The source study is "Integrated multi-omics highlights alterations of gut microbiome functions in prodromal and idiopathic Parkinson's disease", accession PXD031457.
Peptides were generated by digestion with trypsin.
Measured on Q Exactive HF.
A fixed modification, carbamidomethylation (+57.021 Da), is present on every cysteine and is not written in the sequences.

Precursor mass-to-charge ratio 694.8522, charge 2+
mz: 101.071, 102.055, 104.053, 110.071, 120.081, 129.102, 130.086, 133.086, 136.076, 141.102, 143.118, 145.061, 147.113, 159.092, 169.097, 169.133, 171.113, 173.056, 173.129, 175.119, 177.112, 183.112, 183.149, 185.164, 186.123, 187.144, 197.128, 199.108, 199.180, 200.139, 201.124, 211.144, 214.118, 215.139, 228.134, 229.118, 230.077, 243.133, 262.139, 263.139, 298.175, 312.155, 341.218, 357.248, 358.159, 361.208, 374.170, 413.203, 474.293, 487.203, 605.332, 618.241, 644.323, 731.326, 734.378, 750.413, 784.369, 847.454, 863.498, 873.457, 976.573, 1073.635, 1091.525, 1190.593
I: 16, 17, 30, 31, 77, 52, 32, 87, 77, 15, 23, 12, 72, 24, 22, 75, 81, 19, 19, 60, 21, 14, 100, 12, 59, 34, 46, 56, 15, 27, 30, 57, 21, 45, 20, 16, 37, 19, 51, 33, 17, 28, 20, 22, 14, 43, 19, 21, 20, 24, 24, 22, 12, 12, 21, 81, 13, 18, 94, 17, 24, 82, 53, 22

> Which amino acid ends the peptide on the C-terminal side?
K (lysine).

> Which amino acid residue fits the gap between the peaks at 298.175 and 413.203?
The separation is 115.028, consistent with aspartate (D) at residue mass 115.027.

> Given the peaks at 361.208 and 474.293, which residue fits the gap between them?
Taking the difference yields 113.085, in agreement with leucine or isoleucine (L/I), residue mass 113.084.

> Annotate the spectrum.
y(1) +K: 147.113
y(2) +D: 262.139
y(3) +V: 361.208
y(4) +I: 474.293
y(5) +M: 605.332
y(6) +E: 734.378
y(7) +L: 847.454
y(9) +DE: 1091.525
y(10) +V: 1190.593
y(11)++ +P: 644.323
b(2) +TP: 199.108
b(3) +V: 298.175
b(4) +D: 413.203
b(7) +ELE: 784.369
y(1)-H2O: 129.102
y(1)-NH3: 130.086
a(2): 171.113
PVD internal: 312.155
DEL internal: 358.159
DELE internal: 487.203
immonium E: 102.055
immonium M: 104.053

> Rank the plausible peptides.
TPVDELEMIVDK
Reliability: 99%
Another precursor seems to contribute: DGGSPILGYIIER/2 at m/z 695.37, with b(2) 173.056, y(1) 175.119, b(3) 230.077, y(6) 750.413, y(7) 863.498, y(9) 1073.635